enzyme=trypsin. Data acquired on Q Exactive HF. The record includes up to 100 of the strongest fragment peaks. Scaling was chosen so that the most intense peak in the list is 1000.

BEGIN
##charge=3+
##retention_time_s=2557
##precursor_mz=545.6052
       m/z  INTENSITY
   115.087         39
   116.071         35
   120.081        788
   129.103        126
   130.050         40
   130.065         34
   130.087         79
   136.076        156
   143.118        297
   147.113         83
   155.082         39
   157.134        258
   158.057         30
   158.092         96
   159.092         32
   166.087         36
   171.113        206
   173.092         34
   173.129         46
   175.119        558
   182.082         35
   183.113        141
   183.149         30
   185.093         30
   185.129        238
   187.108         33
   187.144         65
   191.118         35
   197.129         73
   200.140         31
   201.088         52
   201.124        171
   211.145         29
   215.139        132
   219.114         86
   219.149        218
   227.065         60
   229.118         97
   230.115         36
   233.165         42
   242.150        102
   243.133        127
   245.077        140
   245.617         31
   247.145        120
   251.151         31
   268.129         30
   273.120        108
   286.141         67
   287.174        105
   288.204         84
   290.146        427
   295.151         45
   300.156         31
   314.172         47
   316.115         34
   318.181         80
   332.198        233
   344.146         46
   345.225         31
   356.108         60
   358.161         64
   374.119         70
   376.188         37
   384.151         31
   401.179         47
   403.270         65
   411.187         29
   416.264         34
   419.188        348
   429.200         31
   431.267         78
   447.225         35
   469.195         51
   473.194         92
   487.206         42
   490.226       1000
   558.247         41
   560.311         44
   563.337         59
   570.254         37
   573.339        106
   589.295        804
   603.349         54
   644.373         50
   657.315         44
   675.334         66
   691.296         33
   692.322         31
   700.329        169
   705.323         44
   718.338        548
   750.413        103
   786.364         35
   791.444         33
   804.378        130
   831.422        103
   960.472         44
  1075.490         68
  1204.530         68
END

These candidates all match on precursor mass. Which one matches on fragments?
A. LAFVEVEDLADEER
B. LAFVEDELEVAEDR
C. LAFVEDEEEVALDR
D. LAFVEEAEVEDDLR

Answer: B
Count of matched b and y ions: 7 for A, 18 for B, 14 for C and 8 for D.

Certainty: near certain
Peak annotations: 120.081: F immonium | 143.118: int VA-CO | 157.134: a2+ | 158.092: y1-NH3+ | 171.113: int VA | 173.092: int AE-CO | 175.119: y1+ | 185.129: b2+ | 191.118: int AF-CO | 201.088: int AE | 201.124: int VE-CO | 215.139: int EL-CO | 219.114: int AF | 219.149: int FV-CO | 227.065: int ED-H2O | 229.118: int VE | 243.133: int EL | 245.077: int ED | 245.617: y4++ | 247.145: int FV | 273.120: y2-NH3+ | 290.146: y2+ | 295.151: y5++ | 300.156: int EVA | 316.115: int AED | 318.181: int AFV | 332.198: b3+ | 344.146: int VED | 356.108: int EDE-H2O | 358.161: int DEL | 374.119: int EDE | 376.188: int FVE | 401.179: y3-H2O+ | 403.270: a4+ | 419.188: y3+ | 429.200: int EVAE | 431.267: b4+ | 447.225: int AFVE | 487.206: int EDEL | 490.226: y4+ | 560.311: b5+ | 589.295: y5+ | 675.334: b6+ | 700.329: y6-H2O+ | 718.338: y6+ | 786.364: b7-H2O+ | 804.378: b7+ | 831.422: y7+ | 960.472: y8+ | 1075.490: y9+ | 1204.530: y10+